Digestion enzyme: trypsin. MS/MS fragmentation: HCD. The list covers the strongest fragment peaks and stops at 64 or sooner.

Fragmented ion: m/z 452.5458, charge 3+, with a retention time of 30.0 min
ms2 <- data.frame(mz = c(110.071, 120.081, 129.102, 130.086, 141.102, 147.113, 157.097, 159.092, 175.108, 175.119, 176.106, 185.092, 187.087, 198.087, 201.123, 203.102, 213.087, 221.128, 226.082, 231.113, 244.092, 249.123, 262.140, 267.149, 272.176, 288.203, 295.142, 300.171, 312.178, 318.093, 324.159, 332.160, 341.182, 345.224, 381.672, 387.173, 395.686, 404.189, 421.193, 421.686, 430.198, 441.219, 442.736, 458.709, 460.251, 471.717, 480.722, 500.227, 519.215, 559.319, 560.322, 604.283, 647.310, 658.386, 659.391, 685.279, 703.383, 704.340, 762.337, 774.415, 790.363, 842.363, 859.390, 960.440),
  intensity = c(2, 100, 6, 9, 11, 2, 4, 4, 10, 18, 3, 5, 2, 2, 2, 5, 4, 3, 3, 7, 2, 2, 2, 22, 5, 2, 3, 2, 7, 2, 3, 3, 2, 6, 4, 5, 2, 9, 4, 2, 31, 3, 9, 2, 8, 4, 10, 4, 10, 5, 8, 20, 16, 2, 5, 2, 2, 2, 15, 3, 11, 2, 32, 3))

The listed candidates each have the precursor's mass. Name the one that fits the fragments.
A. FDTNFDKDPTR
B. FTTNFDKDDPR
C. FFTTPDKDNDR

The answer is FFTTPDKDNDR, option C.

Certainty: high
Ion assignments: Imm-F = 120.081; int(TT-CO) = 175.108; y1 = 175.119; int(PD-CO) = 185.092; int(TT) = 203.102; int(PD) = 213.087; int(FT-CO) = 221.128; int(FT-H2O) = 231.113; int(FT) = 249.123; a2 = 267.149; b2 = 295.142; y5 2+ = 324.159; int(PDK) = 341.182; y6 2+ = 381.672; y3 = 404.189; y7-H2O 2+ = 421.193; y7-NH3 2+ = 421.686; y7 2+ = 430.198; y8-H2O 2+ = 471.717; y8 2+ = 480.722; y4 = 519.215; y5 = 647.310; int(PDKDND) = 685.279; y6 = 762.337; y7-NH3 = 842.363; y7 = 859.390; y8 = 960.440